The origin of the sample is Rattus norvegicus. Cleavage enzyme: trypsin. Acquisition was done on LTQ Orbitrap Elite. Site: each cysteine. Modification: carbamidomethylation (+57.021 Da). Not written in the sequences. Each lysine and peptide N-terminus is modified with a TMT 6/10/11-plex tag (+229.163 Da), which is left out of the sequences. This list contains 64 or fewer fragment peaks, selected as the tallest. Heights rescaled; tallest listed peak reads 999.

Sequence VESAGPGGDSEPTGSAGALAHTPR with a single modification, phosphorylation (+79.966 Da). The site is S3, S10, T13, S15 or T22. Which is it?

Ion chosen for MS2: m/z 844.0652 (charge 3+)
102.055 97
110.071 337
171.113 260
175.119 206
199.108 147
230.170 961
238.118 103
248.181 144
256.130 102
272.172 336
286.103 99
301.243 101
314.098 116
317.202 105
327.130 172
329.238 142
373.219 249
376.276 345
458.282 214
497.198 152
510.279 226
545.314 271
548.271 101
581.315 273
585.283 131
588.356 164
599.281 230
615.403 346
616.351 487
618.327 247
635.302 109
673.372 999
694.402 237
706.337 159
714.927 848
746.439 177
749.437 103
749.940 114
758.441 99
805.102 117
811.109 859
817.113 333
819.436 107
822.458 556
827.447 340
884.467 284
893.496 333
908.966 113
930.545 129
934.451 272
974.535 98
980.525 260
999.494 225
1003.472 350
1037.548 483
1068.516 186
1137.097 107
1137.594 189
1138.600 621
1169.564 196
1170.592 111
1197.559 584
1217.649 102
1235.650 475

When tested against y(13)^2 at 618.327, y(12) at 1138.600 and y(13) at 1235.650, the placement at S10 holds and the placement at T13 does not. S10 fits y(11) at 1037.548, y(12) at 1138.600 and y(13) at 1235.650; the alternative, S15, fails to. Putting the modification on S10 matches b(4) at 616.351, b(5) at 673.372 and b(7) at 827.447; putting it on S3 does not. The modification is located at S10, i.e. VESAGPGGDS(ph)EPTGSAGALAHTPR.

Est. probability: 0.99
What each peak is:
| m/z | ion |
|---|---|
| 102.06 | immonium E |
| 110.07 | immonium H |
| 171.11 | internal PT-CO |
| 175.12 | y(1) |
| 199.11 | internal PT |
| 230.17 | intact tag |
| 238.12 | internal PTG-H2O |
| 256.13 | internal PTG |
| 272.17 | y(2) |
| 301.24 | a(1) |
| 327.13 | internal PGGD |
| 329.24 | b(1) |
| 373.22 | y(3) |
| 458.28 | b(2) |
| 510.28 | y(4) |
| 545.31 | b(3) |
| 581.32 | y(5) |
| 588.36 | a(4) |
| 616.35 | b(4) |
| 618.33 | y(13)^2 |
| 673.37 | b(5) |
| 694.40 | y(6) |
| 822.46 | y(8) |
| 827.45 | b(7) |
| 884.47 | b(8) |
| 893.50 | y(9) |
| 980.53 | y(10) |
| 999.49 | b(9) |
| 1037.55 | y(11) |
| 1068.52 | b(10)-H3PO4 |
| 1138.60 | y(12) |
| 1197.56 | b(11)-H3PO4 |
| 1217.65 | y(13)-H2O |
| 1235.65 | y(13) |